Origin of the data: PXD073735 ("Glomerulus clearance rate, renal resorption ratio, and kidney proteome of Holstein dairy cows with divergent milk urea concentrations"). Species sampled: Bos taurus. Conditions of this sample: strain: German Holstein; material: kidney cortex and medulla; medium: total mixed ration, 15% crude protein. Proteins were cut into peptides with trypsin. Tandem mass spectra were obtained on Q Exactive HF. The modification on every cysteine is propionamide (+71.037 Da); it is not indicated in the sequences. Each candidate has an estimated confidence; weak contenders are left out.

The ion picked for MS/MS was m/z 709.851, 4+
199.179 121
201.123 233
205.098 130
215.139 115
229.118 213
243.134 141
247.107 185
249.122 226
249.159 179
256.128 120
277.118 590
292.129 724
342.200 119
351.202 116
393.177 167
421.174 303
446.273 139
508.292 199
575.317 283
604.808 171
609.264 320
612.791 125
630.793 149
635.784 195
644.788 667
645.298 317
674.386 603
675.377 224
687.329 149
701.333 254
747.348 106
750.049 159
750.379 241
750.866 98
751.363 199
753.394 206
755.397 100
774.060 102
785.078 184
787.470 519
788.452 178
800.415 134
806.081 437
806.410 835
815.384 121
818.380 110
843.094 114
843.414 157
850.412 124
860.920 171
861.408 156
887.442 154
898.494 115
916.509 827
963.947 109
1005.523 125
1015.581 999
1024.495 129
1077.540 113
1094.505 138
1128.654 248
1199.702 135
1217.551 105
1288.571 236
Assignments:
446.273,y4
575.317,y5 +E
674.386,y6 +V
787.470,y7 +L
916.509,y8 +E
1015.581,y9 +V
508.292,y9++
1128.654,y10 +I
1199.702,y11 +A
750.049,y20+++
806.081,y22+++ +PA
292.129,b3 +SGF
421.174,b4 +E
898.494,y8-H2O
887.442,y16-NH3++
393.177,a4
256.128,int(PAS)
750.379,y20+++ isotope
806.410,y22+++ isotope
Leading candidate: SGFEPASLKEEM(ox)GEEAIVELVENGKK
Reliability: probable, 90%
Other candidates: none
Calculated monoisotopic mass: 2835.3848 Da | Share of listed intensity explained: 47% | Bond coverage: 11 of 25 | Protein: Myosin-9 (MYH9, F1MQ37) | Taxon: Bos taurus | Observed mass: 2835.375 Da | Order not shown by the fragments: S1-F3, P5-A6, S7-E15, N23-K26